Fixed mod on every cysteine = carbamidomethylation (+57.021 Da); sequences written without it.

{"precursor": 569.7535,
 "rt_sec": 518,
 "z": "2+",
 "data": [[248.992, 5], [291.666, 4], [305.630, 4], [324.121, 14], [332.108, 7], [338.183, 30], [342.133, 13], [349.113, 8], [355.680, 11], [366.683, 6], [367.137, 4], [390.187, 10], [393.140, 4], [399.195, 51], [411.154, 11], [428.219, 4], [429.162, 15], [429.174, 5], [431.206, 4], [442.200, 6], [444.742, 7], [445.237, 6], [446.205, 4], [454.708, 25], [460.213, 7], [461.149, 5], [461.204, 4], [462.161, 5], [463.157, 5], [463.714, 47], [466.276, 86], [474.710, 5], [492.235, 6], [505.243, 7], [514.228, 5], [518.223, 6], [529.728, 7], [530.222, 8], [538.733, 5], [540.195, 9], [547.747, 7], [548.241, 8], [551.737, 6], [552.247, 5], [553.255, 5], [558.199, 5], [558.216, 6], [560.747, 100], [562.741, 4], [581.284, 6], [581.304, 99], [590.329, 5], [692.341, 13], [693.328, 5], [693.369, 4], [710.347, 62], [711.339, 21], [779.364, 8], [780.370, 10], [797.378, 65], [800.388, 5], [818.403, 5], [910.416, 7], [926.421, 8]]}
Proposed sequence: [-17.0265]-QTESEDKYR
Estimated confidence: very high, 99%
Lower-ranked matches: none close
PTMs: cyclisation to pyroglutamate on the N-terminus
Calculated mass: 1137.4938 Da
Explained intensity: 74%
Bonds covered: 6 of 8
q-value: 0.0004
Precursor neutral mass: 1137.492 Da
Residues the ladder does not order: Q1-T2, Y8-R9
Peak identities:
- b3-H2O, 324.121
- int. SED, 332.108
- y2, 338.183
- b3, 342.133
- y5^2, 355.680
- y6-H2O^2, 390.187
- y6^2, 399.195
- b4-H2O, 411.154
- b4, 429.162
- y7-H2O^2, 454.708
- int. ESED, 461.149
- y7^2, 463.714
- y3, 466.276
- b5-H2O, 540.195
- b5, 558.199
- precursor-H2O^2, 560.747
- y4, 581.304
- y5-H2O, 692.341
- y5-NH3, 693.328
- y5, 710.347
- y6-H2O, 779.364
- y6, 797.378
- y7, 926.421

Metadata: The sample material stems from Bos taurus. The sample: material: feces; setting: rewilded free-ranging herd, forest and coastal foraging; extract: microbial cell protein, in-gel tryptic digest. Enzyme used for proteolysis: trypsin. Measured on timsTOF Pro.